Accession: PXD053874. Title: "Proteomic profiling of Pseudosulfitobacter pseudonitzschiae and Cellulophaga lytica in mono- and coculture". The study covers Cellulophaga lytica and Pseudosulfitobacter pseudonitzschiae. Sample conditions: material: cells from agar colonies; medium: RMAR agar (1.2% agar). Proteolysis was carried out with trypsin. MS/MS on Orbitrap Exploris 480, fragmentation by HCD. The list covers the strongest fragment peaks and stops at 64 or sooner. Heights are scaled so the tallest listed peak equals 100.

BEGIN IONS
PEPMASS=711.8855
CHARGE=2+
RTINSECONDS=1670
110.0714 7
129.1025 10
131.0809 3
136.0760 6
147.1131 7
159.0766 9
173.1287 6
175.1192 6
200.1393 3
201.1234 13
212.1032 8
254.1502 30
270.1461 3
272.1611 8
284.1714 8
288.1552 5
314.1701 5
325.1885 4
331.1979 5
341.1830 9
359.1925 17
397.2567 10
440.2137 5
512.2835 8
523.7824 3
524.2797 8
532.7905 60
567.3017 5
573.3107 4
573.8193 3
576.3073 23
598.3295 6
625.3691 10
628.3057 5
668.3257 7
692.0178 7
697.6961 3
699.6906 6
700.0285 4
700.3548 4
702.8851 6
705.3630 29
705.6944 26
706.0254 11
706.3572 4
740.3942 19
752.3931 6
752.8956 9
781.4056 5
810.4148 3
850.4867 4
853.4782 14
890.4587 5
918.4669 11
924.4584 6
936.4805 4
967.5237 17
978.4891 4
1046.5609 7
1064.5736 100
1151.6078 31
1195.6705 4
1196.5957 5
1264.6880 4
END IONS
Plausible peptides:
  ASLSPNLDLDLHK (confidence 0.99)
Calculated monoisotopic mass: 1421.7514 Da
Error: +3.5 ppm
Share of listed intensity explained: 71%
Bonds covered: 11 of 12
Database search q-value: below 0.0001
Protein: Cys/Met metabolism pyridoxal-phosphate-dependent protein (Celly_3067, F0RDE2)
Precursor neutral mass: 1421.756 Da
Order not fixed by the main ion series: A1-S2
Peak identities:
147.1131 → y1
284.1714 → y2
397.2567 → y3
512.2835 → y4
625.3691 → y5
740.3942 → y6
853.4782 → y7
967.5237 → y8
1064.5736 → y9
532.7905 → y9 2+
1151.6078 → y10
576.3073 → y10 2+
1264.6880 → y11
159.0766 → b2
272.1611 → b3
359.1925 → b4
129.1025 → y1-H2O
1046.5609 → y9-H2O
523.7824 → y9-H2O 2+
524.2797 → y9-NH3 2+
567.3017 → y10-H2O 2+
254.1502 → b3-H2O
341.1830 → b4-H2O
131.0809 → a2
331.1979 → a4
702.8851 → precursor-H2O 2+
173.1287 → int(SL-CO)
201.1234 → int(SL)
212.1032 → int(PN)
270.1461 → int(SLS-H2O)
288.1552 → int(SLS)
325.1885 → int(PNL)
440.2137 → int(PNLD)
668.3257 → int(PNLDLD)
110.0714 → imm(H)